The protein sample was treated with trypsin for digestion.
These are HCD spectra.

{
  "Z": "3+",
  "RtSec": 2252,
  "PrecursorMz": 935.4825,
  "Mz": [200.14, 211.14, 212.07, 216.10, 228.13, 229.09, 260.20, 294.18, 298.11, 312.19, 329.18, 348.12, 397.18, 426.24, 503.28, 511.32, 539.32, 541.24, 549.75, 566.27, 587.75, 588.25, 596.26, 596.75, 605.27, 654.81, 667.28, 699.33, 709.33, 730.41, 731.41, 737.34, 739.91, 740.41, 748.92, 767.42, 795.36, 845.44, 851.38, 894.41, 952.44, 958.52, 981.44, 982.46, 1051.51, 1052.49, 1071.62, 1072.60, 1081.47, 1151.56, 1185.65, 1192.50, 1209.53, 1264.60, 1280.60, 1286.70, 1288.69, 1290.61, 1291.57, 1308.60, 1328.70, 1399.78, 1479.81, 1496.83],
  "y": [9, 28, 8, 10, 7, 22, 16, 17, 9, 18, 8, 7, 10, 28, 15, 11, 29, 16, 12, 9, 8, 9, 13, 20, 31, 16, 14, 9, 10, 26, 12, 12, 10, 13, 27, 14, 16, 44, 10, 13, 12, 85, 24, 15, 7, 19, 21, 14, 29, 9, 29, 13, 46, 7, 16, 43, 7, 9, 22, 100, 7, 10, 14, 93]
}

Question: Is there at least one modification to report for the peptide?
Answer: Modifications to report: none.

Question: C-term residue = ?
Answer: K = lysine.

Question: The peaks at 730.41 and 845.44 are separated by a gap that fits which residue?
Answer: The match is aspartate (D): gap 115.03, residue mass 115.03.

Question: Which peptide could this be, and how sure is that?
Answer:
#1 NNSVQGHNTEQVPLTNIIDNINEIK (99%)

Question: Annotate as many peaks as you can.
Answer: b12 1308.60 | y13 1496.83 | y8 958.52 | b11 1209.53 | y7 845.44 | y11 1286.70 | b11^2+ 605.27 | internal PLTNI 539.32 | b10 1081.47 | y10 1185.65 | internal PLTN 426.24 | internal PL 211.14 | y13^2+ 748.92 | y6 730.41 | b12-NH3 1291.57 | b2 229.09 | y9 1071.62 | b11-NH3^2+ 596.75 | internal PLT 312.19 | internal PLT-H2O 294.18 | a12 1280.60 | b10^2+ 541.24 | y2 260.20 | b12^2+ 654.81 | y4 503.28 | y13-NH3 1479.81 | y13-NH3^2+ 740.41 | b11-H2O^2+ 596.26 | b11-NH3 1192.50 | b9 952.44 | b7 737.34 | b8 851.38 | y13-H2O^2+ 739.91 | y12 1399.78 | b4-H2O 397.18 | internal NT 216.10 | internal VQ-CO 200.14 | b3-H2O 298.11 | b12-H2O 1290.61 | b21^2+ 1151.56 | b2-NH3 212.07 | internal LTN 329.18 | y23^2+ 1288.69 | b23-NH3^2+ 1264.60 | internal VQ 228.13